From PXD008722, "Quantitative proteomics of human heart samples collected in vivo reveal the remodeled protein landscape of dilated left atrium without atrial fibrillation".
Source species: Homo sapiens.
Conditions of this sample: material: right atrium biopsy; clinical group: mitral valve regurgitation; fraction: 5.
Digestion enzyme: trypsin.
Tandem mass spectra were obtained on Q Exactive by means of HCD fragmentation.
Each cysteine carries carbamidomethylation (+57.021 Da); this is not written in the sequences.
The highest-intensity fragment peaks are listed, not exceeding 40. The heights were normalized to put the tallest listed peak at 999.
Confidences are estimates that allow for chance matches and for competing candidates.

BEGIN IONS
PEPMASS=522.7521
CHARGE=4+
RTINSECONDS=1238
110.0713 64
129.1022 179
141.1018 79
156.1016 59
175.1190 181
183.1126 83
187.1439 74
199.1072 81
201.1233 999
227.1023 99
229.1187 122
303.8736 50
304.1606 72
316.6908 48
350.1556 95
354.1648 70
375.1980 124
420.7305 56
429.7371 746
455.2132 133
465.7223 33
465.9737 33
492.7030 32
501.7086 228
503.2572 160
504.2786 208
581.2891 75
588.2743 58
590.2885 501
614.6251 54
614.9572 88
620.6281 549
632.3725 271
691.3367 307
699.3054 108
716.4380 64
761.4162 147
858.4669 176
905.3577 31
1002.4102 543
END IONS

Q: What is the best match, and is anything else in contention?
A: DLPNRTDDTSDPEKTVER
Match probability: 99%
Other contenders: none found

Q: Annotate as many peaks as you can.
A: a2 at 201.1233, y7^2 at 429.7371, y16^3 at 620.6281, y5 at 632.3725, y4 at 504.2786, y1 at 175.1190, y7 at 858.4669, y6 at 761.4162, b8-18^2 at 455.2132, b2 at 229.1187, internal PNRTDD at 699.3054, internal PE at 227.1023, internal PE-28 at 199.1072, y10^2 at 581.2891, y2 at 304.1606, y15^3 at 588.2743, y7-18^2 at 420.7305, y5^2 at 316.6908, y16^4 at 465.7223, y16^4+i at 465.9737